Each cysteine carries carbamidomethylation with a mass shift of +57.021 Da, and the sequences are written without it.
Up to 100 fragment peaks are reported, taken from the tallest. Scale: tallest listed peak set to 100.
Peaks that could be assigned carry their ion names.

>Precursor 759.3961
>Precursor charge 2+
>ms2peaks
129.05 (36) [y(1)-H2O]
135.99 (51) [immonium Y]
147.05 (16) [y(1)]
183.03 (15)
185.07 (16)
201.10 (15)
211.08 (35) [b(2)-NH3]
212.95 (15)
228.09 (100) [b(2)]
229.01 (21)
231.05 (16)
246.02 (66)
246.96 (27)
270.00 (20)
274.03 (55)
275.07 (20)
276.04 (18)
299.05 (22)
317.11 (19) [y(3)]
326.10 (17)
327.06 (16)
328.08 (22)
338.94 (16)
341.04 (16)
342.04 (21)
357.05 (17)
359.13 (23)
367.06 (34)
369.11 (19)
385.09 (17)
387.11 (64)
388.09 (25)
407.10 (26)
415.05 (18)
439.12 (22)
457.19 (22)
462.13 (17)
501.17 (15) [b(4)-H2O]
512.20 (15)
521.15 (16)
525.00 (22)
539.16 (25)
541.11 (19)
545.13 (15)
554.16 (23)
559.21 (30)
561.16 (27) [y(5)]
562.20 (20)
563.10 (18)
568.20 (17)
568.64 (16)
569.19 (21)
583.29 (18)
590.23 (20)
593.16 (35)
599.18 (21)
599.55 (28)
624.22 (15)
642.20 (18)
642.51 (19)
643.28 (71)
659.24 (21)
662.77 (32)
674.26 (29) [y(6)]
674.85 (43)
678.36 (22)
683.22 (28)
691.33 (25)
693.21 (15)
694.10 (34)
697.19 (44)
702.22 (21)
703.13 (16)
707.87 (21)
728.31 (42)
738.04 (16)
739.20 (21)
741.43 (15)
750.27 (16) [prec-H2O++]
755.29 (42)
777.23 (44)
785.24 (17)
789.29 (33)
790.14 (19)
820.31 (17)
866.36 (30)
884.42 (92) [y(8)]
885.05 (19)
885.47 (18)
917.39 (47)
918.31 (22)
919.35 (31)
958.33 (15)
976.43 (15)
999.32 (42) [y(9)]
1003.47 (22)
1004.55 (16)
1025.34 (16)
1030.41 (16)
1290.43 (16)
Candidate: VQYQDPLIDEVAK
Estimated confidence: very strong
PTMs: none | Elemental formula: C68H108N16O23 | Calculated monoisotopic mass: 1516.7773 Da | Precursor mass error: +0.2 ppm | Share of listed intensity explained: 18% | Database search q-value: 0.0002 | Taxon: Trichodesmium erythraeum

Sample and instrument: The sample was taken from Trichodesmium erythraeum IMS101. Sample conditions: strain: IMS101. Proteins were subjected to digestion with trypsin. Spectra were acquired on Orbitrap Fusion. MS2 resolution: low (0.5 m/z tolerance).